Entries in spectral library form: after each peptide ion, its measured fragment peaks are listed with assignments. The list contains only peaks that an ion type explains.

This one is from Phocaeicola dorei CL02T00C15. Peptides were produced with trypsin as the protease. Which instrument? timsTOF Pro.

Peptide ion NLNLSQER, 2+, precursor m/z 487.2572
200.140 77 a2+
210.125 35 b2-H2O+
228.138 58 b2+
342.178 29 b3+
415.197 33 y3-NH3+
432.215 56 y3+
502.228 32 y4-NH3+
519.250 457 y4+
632.337 310 y5+
729.355 206 y6-NH3+
746.379 999 y6+
859.462 63 y7+
Confidence in the match: high